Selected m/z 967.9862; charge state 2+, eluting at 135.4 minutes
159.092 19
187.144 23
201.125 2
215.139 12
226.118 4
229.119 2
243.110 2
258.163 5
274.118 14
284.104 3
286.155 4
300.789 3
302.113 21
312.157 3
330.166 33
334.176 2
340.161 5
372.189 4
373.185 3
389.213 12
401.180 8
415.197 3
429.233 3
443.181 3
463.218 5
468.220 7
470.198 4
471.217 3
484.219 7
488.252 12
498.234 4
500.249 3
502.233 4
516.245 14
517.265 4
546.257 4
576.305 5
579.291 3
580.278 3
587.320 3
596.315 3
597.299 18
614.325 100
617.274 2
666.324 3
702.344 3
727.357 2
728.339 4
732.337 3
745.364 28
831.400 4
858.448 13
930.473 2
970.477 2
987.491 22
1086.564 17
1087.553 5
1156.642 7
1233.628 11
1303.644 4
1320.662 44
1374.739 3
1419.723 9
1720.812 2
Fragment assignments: 389.213 (y3 +NQK) | 614.325 (y5 +PQ) | 745.364 (y6 +M) | 858.448 (y7 +I) | 987.491 (y8 +E) | 1086.564 (y9 +V) | 1233.628 (y10 +F) | 1320.662 (y11 +S) | 1419.723 (y12 +V) | 215.139 (b2 +TI) | 330.166 (b3 +D) | 516.245 (b4 +W) | 702.344 (b6 +VS) | 372.189 (y3-NH3) | 500.249 (y4-NH3) | 728.339 (y6-NH3) | 312.157 (b3-H2O) | 498.234 (b4-H2O) | 597.299 (b5-H2O) | 831.400 (b7-H2O) | 930.473 (b8-H2O) | 1303.644 (b11-H2O) | 187.144 (a2) | 488.252 (a4) | 201.125 (int ID-CO) | 226.118 (int PQ) | 229.119 (int ID) | 243.110 (int QN) | 274.118 (int DW-CO) | 286.155 (int WV) | 302.113 (int DW) | 334.176 (int VSF) | 340.161 (int PQN) | 373.185 (int WVS) | 401.180 (int DWV) | 415.197 (int IDW) | 463.218 (int SFVE) | 468.220 (int PQNQ) | 159.092 (imm(W))
First choice: TIDWVSFVEIMPQNQK (99%)
Error: -1.5 ppm; Intensity explained: 85%; Observed mass: 1933.958 Da; Order not fixed by the main ion series: T1-I2, P12-Q13, N14-K16

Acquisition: Derived from Rattus norvegicus. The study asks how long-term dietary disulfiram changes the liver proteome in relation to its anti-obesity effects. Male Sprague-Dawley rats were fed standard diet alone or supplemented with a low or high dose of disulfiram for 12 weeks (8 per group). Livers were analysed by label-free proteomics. Sample conditions: strain: Sprague-Dawley; material: liver; treatment: disulfiram; dose: 100 mg/kg body weight; medium: standard diet; time: 12 weeks. The digestion used trypsin. For these measurements the instrument was Q Exactive and fragmentation was done by HCD.